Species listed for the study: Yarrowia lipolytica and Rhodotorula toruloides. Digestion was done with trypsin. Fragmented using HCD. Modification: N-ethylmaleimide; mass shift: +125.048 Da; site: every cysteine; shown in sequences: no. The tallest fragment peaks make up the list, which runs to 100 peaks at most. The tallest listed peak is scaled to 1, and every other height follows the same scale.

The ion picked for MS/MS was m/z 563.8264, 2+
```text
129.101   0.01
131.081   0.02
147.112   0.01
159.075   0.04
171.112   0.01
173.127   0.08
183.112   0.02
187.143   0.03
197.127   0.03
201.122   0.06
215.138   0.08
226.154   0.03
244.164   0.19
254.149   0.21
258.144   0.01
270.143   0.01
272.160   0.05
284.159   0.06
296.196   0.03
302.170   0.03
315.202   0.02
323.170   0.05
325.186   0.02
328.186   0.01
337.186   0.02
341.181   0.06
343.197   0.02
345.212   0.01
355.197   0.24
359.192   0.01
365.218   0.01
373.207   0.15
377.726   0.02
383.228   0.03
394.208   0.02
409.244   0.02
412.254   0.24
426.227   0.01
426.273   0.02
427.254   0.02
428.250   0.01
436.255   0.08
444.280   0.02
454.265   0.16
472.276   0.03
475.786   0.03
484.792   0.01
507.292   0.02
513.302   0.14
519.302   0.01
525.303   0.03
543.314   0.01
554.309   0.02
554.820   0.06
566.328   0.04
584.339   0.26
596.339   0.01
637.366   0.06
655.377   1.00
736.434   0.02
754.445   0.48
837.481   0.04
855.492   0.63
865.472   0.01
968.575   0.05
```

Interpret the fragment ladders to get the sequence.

A precursor at m/z 563.8264 with charge 2+ means a neutral mass of 1125.638 Da.

y series (read from the C-terminus; start 19.018, water plus a proton):
y1 147.112: +128.094 = K
y2 244.164: +97.052 = P
y3 315.202: +71.038 = A
y4 412.254: +97.052 = P
y5 513.302: +101.048 = T
y6 584.339: +71.037 = A
y7 655.377: +71.038 = A
y8 754.445: +99.068 = V
y9 855.492: +101.047 = T
y10 968.575: +113.083 = L/I
Spacing between the final y ion and MH+: 158.07 = a gap that could be A + S, or G + T

From a start of one proton (1.007), the b ions read from the N-terminal end:
b2 159.075: +158.068 = a gap that could be A + S, or G + T
b3 272.160: +113.085 = L/I
b4 373.207: +101.047 = T
b5 472.276: +99.069 = V
b6 543.314: +71.038 = A

Sequence with mass gaps: (158.068 Da)LTVAATPAPK. Any L could be I.

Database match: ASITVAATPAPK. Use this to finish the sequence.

- AS: calculated 158.069, observed 158.068
Calculated mass 1125.639 Da; observed 1125.638 Da.

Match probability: 99%
Annotated peaks: 655.38 is y7, 855.49 is y9, 754.45 is y8, 584.34 is y6, 355.20 is b4-H2O, 412.25 is y4, 254.15 is b3-H2O, 244.16 is y2, 454.27 is b5-H2O, 373.21 is b4, 513.30 is y5, 173.13 is int(SI-CO), 215.14 is int(IT), 201.12 is int(SI), 554.82 is precursor-H2O 2+, 341.18 is int(AATP), 637.37 is y7-H2O, 284.16 is y6-NH3 2+, 968.58 is y10, 272.16 is b3, 566.33 is y6-H2O, 837.48 is y9-H2O, 159.08 is b2, 187.14 is int(IT-CO), 197.13 is int(IT-H2O), 525.30 is b6-H2O, 472.28 is b5, 226.15 is y2-H2O, 302.17 is int(SIT), 475.79 is y10-H2O 2+, 736.43 is y8-H2O, 131.08 is a2, 343.20 is int(TVAA), 444.28 is a5, 315.20 is y3, 377.73 is y8 2+, 183.11 is int(SI-H2O), 147.11 is y1, 345.21 is a4, 519.30 is y11-H2O 2+, 129.10 is y1-H2O, 596.34 is b7-H2O, 171.11 is int(VA), 865.47 is b10-H2O, 428.25 is y9 2+, 270.14 is int(ATP), 543.31 is b6, 484.79 is y10 2+